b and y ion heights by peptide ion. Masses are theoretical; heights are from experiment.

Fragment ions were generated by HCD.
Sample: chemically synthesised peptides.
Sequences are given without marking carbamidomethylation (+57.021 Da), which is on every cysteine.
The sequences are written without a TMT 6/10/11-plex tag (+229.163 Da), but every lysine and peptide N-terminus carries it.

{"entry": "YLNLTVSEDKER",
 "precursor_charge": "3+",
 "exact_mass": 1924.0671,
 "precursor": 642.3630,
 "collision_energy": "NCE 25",
 "peak_mz": [331.21, 875.98, 175.12, 388.73, 1264.66, 766.93, 834.49, 733.44, 620.36, 992.52, 393.23, 710.39, 811.46, 496.76, 1149.64, 506.32, 546.30, 596.82, 933.56, 304.16],
 "i": [100.0, 68.0, 34.0, 28.0, 25.0, 24.0, 15.0, 14.0, 11.0, 11.0, 10.0, 10.0, 10.0, 7.0, 7.0, 6.0, 4.0, 4.0, 4.0, 3.0],
 "annotation": ["y3++", "b11++", "y1", "y4++", "b9", "y11++", "b5", "b4", "b3", "y6", "b1", "y10++", "b10++", "y6++", "b8", "b2", "y7++", "y8++", "b6", "y2"]}

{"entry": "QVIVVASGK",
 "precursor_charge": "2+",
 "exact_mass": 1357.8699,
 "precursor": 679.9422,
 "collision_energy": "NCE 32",
 "peak_mz": [457.30, 358.23, 570.38, 690.43, 669.45, 789.50, 591.37, 902.59, 1001.66, 768.52, 520.33, 839.56, 433.30, 376.28, 926.59, 983.61],
 "i": [100.0, 96.0, 83.0, 81.0, 77.0, 74.0, 72.0, 66.0, 62.0, 53.0, 44.0, 31.0, 27.0, 14.0, 14.0, 4.0],
 "annotation": ["b2", "b1", "b3", "y5", "b4", "y6", "y4", "y7", "y8", "b5", "y3", "b6", "y2", "y1", "b7", "b8"]}

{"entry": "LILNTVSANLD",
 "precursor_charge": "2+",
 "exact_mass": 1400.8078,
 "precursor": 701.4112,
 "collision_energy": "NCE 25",
 "peak_mz": [883.58, 1155.69, 784.51, 970.61, 247.13, 1041.65, 361.17, 519.24, 683.47, 569.42, 456.34, 432.21, 343.25],
 "i": [100.0, 41.5, 38.5, 33.8, 29.2, 26.2, 15.4, 15.4, 13.9, 10.8, 7.7, 6.2, 3.1],
 "annotation": ["b6", "b9", "b5", "b7", "y2", "b8", "y3", "y5", "b4", "b3", "b2", "y4", "b1"]}

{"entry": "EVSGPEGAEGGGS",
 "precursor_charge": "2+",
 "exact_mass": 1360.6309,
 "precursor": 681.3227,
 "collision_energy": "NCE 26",
 "peak_mz": [956.49, 828.43, 1085.53, 277.11, 885.45, 458.28, 406.16, 602.33, 1142.55, 163.07, 545.31, 534.22, 760.31, 477.19, 1199.57, 817.33, 106.05],
 "i": [100.0, 88.0, 86.0, 57.0, 57.0, 38.0, 35.0, 35.0, 30.0, 21.0, 21.0, 18.0, 11.0, 10.0, 10.0, 9.0, 8.0],
 "annotation": ["b8", "b6", "b9", "y4", "b7", "b2", "y5", "b4", "b10", "y2", "b3", "y7", "y9", "y6", "b11", "y10", "y1"]}

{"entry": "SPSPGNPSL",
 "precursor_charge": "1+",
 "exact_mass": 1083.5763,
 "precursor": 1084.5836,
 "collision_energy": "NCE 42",
 "peak_mz": [317.20, 501.29, 316.19, 769.40, 219.13, 655.36, 414.26, 584.30, 430.23, 132.10, 598.34, 671.34],
 "i": [100.0, 46.0, 40.0, 14.0, 12.0, 11.0, 7.0, 7.0, 2.0, 1.0, 1.0, 1.0],
 "annotation": ["b1", "b3", "y3", "b6", "y2", "b5", "b2", "y6", "y4", "y1", "b4", "y7"]}

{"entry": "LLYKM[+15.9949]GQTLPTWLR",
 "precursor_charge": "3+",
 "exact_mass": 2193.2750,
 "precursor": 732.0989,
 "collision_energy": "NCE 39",
 "peak_mz": [175.12, 343.25, 456.34, 672.38, 488.83, 705.41, 619.40, 785.47, 1071.59, 886.51, 761.96, 288.20, 474.28, 654.89, 575.33, 1014.57, 562.35, 861.01, 336.70, 590.86, 869.98, 926.52, 1010.59],
 "i": [100.0, 88.0, 45.0, 37.0, 34.0, 22.0, 15.0, 13.0, 13.0, 11.0, 10.0, 9.0, 8.0, 7.0, 4.0, 4.0, 3.0, 3.0, 2.0, 2.0, 2.0, 2.0, 1.0],
 "annotation": ["y1", "b1", "b2", "y5", "b4++", "b8++", "b3", "y6", "y9", "y7", "b9++", "y2", "y3", "b7++", "y4", "y8", "b5++", "b11++", "y5++", "b6++", "y12++", "y13++", "b13++"]}

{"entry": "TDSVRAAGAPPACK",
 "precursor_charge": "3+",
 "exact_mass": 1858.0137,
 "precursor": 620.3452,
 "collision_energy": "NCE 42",
 "peak_mz": [401.23, 704.40, 801.45, 446.24, 536.31, 352.70, 376.28, 578.32, 607.34, 529.79, 707.40, 494.27, 533.28, 394.73, 632.35, 1058.58, 331.22, 662.36, 626.85, 987.54, 929.51, 764.91, 872.49, 742.38, 1000.54, 1071.58, 430.25, 465.76, 465.26, 663.88, 788.45, 268.66],
 "i": [100.0, 100.0, 86.0, 69.0, 65.0, 52.0, 50.0, 45.0, 44.0, 41.0, 38.0, 36.0, 34.0, 33.0, 23.0, 20.0, 18.0, 13.0, 12.0, 11.0, 9.0, 8.0, 8.0, 7.0, 6.0, 6.0, 5.0, 5.0, 4.0, 4.0, 4.0, 2.0],
 "annotation": ["y5++", "y4", "y5", "b2", "y2", "y4++", "y1", "b10++", "y3", "b9++", "y12++", "b8++", "b3", "b5++", "b4", "b9", "b1", "b12++", "b11++", "b8", "y7", "y13++", "y6", "b13++", "y8", "y9", "b6++", "b7++", "y7++", "y11++", "b5", "y2++"]}

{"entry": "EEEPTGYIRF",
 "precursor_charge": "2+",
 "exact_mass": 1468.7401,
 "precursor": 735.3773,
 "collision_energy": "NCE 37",
 "peak_mz": [617.30, 853.46, 872.42, 1035.48, 488.26, 359.21, 652.84, 1111.54, 982.50, 815.40, 1148.57, 655.36, 322.19, 714.35, 435.27, 756.40, 166.09, 598.33],
 "i": [100.0, 97.0, 93.0, 67.0, 50.0, 39.0, 35.0, 33.0, 30.0, 21.0, 20.0, 11.0, 7.0, 7.0, 6.0, 4.0, 3.0, 3.0],
 "annotation": ["b3", "y7", "b6", "b7", "b2", "b1", "b9++", "y9", "y8", "b5", "b8", "y5", "y2", "b4", "y3", "y6", "y1", "y4"]}

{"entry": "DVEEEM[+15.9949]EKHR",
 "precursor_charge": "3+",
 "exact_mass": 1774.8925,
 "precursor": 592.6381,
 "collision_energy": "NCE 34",
 "peak_mz": [175.12, 801.40, 335.22, 537.78, 573.31, 702.35, 473.26, 602.30, 716.36, 831.39],
 "i": [100.0, 60.0, 40.0, 40.0, 40.0, 40.0, 20.0, 20.0, 20.0, 20.0],
 "annotation": ["y1", "b9++", "y3++", "y6++", "b3", "b4", "y5++", "y7++", "y9++", "b5"]}